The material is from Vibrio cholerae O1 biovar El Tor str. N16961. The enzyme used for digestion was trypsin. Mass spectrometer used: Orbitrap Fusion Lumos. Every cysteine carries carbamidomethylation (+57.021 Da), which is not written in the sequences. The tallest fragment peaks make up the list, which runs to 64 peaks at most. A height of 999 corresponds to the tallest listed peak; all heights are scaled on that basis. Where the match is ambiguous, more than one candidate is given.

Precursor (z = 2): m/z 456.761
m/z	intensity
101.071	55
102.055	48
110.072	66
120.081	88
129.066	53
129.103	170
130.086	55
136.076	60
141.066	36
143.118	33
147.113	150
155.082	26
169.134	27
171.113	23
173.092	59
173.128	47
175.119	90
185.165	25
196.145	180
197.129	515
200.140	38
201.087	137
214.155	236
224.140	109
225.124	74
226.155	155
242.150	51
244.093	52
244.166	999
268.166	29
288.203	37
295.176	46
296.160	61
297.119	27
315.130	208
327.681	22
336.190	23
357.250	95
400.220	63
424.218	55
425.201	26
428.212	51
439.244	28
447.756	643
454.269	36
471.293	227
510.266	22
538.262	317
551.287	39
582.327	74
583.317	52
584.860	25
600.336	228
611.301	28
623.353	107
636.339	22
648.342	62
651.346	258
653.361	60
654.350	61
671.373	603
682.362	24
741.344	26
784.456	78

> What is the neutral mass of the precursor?
It is 911.507 Da, since (m/z − 1.00728) × 2 gives that value.

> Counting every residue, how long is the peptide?
Peptide length = 8 residues.

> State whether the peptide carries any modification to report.
No modification to report.

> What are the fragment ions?
y1+ +K 147.113
y2+ +P 244.166
y3+ +L 357.250
y4+ +N 471.293
y5+ +E 600.336
y6+ +A 671.373
y6++ 336.190
y7+ +L 784.456
b2+ +QL 242.150
y1-H2O+ 129.103
y1-NH3+ 130.086
y2-H2O+ 226.155
y4-NH3+ 454.269
y5-H2O+ 582.327
y6-H2O+ 653.361
y6-NH3+ 654.350
y6-NH3++ 327.681
b2-H2O+ 224.140
b2-NH3+ 225.124
b3-H2O+ 295.176
b3-NH3+ 296.160
b4-H2O+ 424.218
b4-NH3+ 425.201
b5-H2O+ 538.262
b6-H2O+ 651.346
a1+ 101.071
a2+ 214.155
p-H2O++ 447.756
int AE-CO 173.092
int AE 201.087
int EN 244.093
int AEN-H2O 297.119
int AEN 315.130
int LAEN 428.212
E immonium 102.055

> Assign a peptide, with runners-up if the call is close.
QLAENLPK, very strong

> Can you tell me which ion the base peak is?
Peak at m/z 244.166, assigned y2+: the last 2 residues (PK), charge 1+.

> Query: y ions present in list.
y1, y2, y3, y4, y5, y6 and y7.